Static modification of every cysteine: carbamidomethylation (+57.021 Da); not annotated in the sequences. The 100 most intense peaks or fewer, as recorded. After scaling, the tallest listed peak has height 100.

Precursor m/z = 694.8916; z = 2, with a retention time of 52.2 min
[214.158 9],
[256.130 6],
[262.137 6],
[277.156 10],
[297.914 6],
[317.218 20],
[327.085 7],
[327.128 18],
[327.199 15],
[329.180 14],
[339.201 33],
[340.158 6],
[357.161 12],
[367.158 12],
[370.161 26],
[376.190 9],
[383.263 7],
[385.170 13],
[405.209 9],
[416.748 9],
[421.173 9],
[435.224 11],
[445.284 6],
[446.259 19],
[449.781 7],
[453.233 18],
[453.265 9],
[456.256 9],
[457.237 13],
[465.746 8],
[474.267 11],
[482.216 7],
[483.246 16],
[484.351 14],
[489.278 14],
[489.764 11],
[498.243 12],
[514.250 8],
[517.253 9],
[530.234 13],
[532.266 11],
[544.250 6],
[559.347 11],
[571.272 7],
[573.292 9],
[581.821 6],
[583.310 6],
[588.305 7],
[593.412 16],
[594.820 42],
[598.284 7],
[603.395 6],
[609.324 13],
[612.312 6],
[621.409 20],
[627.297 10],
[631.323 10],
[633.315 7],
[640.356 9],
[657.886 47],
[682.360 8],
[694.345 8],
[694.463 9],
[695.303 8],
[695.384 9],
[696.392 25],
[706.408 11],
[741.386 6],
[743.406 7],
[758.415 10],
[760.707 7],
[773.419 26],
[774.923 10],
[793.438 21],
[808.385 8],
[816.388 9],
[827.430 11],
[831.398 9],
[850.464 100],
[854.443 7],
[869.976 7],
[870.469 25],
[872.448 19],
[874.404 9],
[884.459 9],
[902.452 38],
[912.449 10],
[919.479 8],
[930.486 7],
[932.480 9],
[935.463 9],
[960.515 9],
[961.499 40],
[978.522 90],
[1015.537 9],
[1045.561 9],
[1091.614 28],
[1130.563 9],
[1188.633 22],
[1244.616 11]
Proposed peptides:
  LSPLQGSFIELGK - confident, 99%
Modifications: none | Formula: C64H105N15O19 | Calculated monoisotopic mass: 1387.7711 Da | Mass error: -1.8 ppm | Explained intensity: 28% | Bonds covered: 8 of 12 | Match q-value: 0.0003 | Residues whose order the peaks leave open: L1-P3, L11-K13
Peaks accounted for:
317.22: y3+
446.26: y4+
559.35: y5+
706.41: y6+
793.44: y7+
850.46: y8+
978.52: y9+
489.76: y9++
1091.61: y10+
960.52: y9-H2O+
961.50: y9-NH3+
339.20: internal-PLQ
405.21: internal-GSFI

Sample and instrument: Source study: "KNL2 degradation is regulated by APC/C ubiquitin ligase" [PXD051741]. Species: Arabidopsis thaliana. Conditions of this sample: extract: IgG bead affinity purification, in-gel tryptic digest. Proteins were proteolysed with trypsin. These spectra were measured on maXis.